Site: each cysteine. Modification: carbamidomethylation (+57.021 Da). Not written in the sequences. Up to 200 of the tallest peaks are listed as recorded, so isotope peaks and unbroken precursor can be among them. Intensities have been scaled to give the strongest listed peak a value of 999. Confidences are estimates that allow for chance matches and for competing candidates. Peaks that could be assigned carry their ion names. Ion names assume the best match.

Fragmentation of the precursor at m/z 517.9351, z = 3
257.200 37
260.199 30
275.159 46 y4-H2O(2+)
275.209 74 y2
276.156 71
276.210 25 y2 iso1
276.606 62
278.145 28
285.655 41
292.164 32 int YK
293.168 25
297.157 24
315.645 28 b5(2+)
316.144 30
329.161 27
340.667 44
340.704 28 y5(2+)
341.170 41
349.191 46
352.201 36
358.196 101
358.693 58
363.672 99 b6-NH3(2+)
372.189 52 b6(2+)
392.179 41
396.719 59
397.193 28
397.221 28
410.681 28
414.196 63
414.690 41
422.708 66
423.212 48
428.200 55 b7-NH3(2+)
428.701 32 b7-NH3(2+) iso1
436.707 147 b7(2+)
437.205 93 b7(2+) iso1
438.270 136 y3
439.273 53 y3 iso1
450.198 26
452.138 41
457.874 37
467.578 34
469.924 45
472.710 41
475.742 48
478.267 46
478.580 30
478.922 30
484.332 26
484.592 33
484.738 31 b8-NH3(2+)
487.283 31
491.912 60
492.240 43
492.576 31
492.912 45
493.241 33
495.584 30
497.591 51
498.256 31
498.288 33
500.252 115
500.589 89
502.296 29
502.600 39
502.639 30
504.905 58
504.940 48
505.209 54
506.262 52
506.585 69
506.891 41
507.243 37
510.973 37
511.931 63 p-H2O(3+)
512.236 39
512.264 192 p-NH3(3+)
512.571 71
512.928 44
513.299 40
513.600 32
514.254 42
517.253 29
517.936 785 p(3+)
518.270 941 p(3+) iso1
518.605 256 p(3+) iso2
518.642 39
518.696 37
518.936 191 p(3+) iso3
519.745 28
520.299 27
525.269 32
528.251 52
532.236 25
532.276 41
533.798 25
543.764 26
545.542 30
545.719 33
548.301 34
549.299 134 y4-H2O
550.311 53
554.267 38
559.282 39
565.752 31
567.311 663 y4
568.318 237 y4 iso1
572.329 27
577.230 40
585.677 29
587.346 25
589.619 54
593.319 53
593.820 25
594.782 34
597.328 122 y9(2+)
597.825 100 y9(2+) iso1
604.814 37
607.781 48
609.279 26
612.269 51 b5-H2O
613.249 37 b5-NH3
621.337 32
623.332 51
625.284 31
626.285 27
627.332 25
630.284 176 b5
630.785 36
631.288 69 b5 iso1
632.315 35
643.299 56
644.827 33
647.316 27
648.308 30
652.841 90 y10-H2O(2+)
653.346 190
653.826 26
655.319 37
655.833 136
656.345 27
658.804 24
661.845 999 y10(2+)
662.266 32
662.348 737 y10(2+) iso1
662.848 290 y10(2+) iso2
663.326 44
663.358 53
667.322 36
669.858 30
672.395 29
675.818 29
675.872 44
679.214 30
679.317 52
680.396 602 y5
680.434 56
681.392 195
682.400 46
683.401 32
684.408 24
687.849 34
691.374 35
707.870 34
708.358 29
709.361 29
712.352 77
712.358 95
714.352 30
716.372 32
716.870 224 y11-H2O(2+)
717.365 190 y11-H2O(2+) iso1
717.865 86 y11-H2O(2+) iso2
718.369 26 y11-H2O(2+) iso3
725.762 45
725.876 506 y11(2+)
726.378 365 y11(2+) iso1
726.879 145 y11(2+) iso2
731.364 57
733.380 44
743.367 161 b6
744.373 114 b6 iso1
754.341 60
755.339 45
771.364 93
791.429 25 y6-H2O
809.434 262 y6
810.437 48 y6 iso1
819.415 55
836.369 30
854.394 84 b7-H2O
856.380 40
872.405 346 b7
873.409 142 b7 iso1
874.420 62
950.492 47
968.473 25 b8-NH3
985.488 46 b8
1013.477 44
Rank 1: TQERDLEIEYKK
Assignment confidence: 99%
PTMs: none; Formula: C67H110N18O24; Theoretical neutral mass: 1550.7940 Da; Cleavages seen: 9 of 11; Measured neutral mass: 1550.783 Da; Order taken from the database: R4-D5

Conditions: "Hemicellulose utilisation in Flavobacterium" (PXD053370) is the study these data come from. Biological source: Flavobacterium sp. F52. Sample details: strain: DSM2064 (UW101); material: whole cells; medium: minimal A medium with xyloglucan. Proteolytic enzyme: trypsin. Data acquired on Orbitrap Fusion.